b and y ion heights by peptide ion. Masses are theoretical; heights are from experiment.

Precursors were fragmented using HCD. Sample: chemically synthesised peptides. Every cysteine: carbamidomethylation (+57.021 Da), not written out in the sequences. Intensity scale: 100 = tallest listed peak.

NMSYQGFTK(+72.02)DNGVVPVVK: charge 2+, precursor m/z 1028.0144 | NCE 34
147.113;11 y1+
246.091;33 b2+
246.181;24 y2+
333.123;14 b3+
345.250;4 y3+
442.302;100 y4+
541.371;17 y5+
640.439;1 y6+
681.266;2 b6+
697.461;6 y7+
811.504;6 y8+
926.531;10 y9+
1126.647;5 y10+
1227.694;10 y11+
1374.763;5 y12+
1431.784;14 y13+
1559.843;2 y14+

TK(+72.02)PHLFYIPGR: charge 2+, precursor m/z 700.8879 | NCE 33
175.119;8 y1+
232.140;3 y2+
302.171;20 b2+
303.174;2 y5++
329.193;24 y3+
399.224;4 b3+
442.277;9 y4+
501.780;29 y8++
536.283;6 b4+
550.306;48 y9++
605.341;22 y5+
649.367;4 b5+
650.364;5 y10++
752.409;66 y6+
796.435;2 b6+
865.493;72 y7+
959.499;3 b7+
1002.552;19 y8+
1072.583;3 b8+
1099.605;100 y9+

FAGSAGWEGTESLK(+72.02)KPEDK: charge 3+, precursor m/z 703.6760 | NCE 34
147.113;27 y1+
219.113;63 b2+
262.140;32 y2+
276.134;16 b3+
363.166;8 b4+
434.203;5 b5+
488.235;100 y4+
616.330;49 y5+
652.341;14 y11++
716.862;21 y12++
809.902;10 y13++
816.446;40 y6+
838.412;23 y14++
873.931;18 y15++
917.447;7 y16++
929.530;14 y7+
945.958;25 y17++
981.958;16 b18++
1016.562;34 y8+
1145.605;12 y9+
1246.652;8 y10+
1303.674;48 y11+
1432.717;25 y12+

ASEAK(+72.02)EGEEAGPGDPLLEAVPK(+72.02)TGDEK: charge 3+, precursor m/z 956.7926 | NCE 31
147.113;19 y1+
276.155;16 y2+
288.119;18 b3+
359.156;4 b4+
373.172;1 b7++
391.182;6 y3+
423.714;30 y7++
448.204;6 y4+
473.248;4 y8++
502.214;2 b9++
549.251;15 y5+
559.272;15 b5+
566.244;1 b11++
688.315;6 b6+
734.898;1 y13++
745.336;1 b7+
749.321;7 b15++
749.368;4 y6+
805.863;6 b16++
846.420;100 y7+
862.405;1 b17++
874.379;4 b8+
926.926;2 b18++
933.478;1 y18++
945.489;31 y8+
962.445;2 b19++
1003.421;4 b9+
1016.526;14 y9+
1060.505;2 b21++
1074.459;16 b10+
1131.480;6 b11+
1145.568;18 y10+
1155.553;1 y22++
1160.563;5 b22++
1255.611;1 y23++
1258.652;9 y11+
1371.737;1 y12+
1400.581;8 b14+
1468.789;3 y13+
1497.634;1 b15+

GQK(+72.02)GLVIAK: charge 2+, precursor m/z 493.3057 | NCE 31
147.113;68 y1+
186.087;74 b2+
218.150;53 y2+
328.192;1 b6++
331.234;29 y3+
386.203;29 b3+
400.766;37 y7++
430.302;29 y4+
443.225;2 b4+
543.386;13 y5+
556.309;9 b5+
600.408;100 y6+
655.377;6 b6+
800.524;86 y7+

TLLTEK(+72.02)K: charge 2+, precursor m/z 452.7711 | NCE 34
147.113;38 y1+
215.139;73 b2+
289.163;3 y4++
347.229;100 y2+
476.271;21 y3+
577.319;76 y4+
690.403;99 y5+
803.487;8 y6+

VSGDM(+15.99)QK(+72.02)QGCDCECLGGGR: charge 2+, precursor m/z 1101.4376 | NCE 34
175.119;17 y1+
289.162;26 y3+
346.183;100 y4+
459.267;25 y5+
634.250;15 b6+
834.366;13 b7+

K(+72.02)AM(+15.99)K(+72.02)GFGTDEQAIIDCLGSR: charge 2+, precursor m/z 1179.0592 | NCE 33
175.119;31 y1+
262.151;9 y2+
272.160;67 b2+
319.172;46 y3+
419.196;100 b3+
432.257;23 y4+
619.312;13 b4+
676.333;11 b5+
823.402;6 b6+
880.423;3 b7+
1424.636;5 b12+
1534.717;32 y14+
1738.807;48 y16+

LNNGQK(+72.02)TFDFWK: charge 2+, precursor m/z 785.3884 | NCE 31
147.113;100 y1+
228.134;64 b2+
333.192;50 y2+
342.177;19 b3+
399.199;31 b4+
422.205;2 y6++
480.261;51 y3+
527.257;4 b5+
595.287;36 y4+
712.336;13 b11++
742.356;45 y5+
843.404;70 y6+
1043.520;59 y7+
1090.516;5 b9+
1171.578;7 y8+
1228.600;26 y9+
1237.585;3 b10+
1342.643;11 y10+
1423.664;2 b11+
1456.686;2 y11+

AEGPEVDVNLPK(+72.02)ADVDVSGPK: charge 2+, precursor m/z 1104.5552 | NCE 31
147.113;8 y1+
201.087;2 b2+
244.166;3 y2+
258.108;4 b3+
301.187;4 y3+
355.161;3 b4+
388.219;7 y4+
484.204;17 b5+
487.287;9 y5+
544.285;2 y10++
583.272;20 b6+
592.812;2 y11++
602.314;9 y6+
649.354;1 y12++
698.299;12 b7+
701.383;9 y7+
797.368;10 b8+
813.423;2 y15++
816.410;13 y8+
887.447;10 y9+
911.411;15 b9+
954.465;1 b18++
976.005;3 y18++
1004.515;1 y19++
1024.495;9 b10+
1031.502;5 b20++
1087.563;16 y10+
1184.616;100 y11+
1297.700;22 y12+
1411.743;25 y13+
1510.811;7 y14+
1606.796;1 b15+
1625.838;15 y15+
1724.906;3 y16+
1853.949;1 y17+

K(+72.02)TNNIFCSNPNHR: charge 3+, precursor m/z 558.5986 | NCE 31
175.119;100 y1+
262.140;9 y4++
265.632;2 b4++
302.171;5 b2+
312.178;9 y2+
319.162;3 y5++
362.678;1 y6++
416.214;8 b3+
426.221;5 y3+
516.227;5 y8++
523.274;39 y4+
530.257;24 b4+
637.316;13 y5+
643.341;10 b5+
724.349;26 y6+
790.409;2 b6+
884.379;1 y7+

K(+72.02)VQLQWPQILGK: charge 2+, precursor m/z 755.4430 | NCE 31
147.113;62 y1+
204.134;54 y2+
300.192;75 b2+
317.218;41 y3+
428.240;72 b6++
428.250;72 b3+
430.302;11 y4+
540.795;7 b8++
541.334;83 b4+
558.361;9 y5+
597.338;3 b9++
605.851;8 y10++
655.414;100 y6+
669.393;9 b5+
841.493;93 y7+
855.472;8 b6+
952.525;10 b7+
969.552;36 y8+
1080.584;22 b8+
1082.636;39 y9+
1193.668;23 b9+
1210.694;22 y10+
1309.763;2 y11+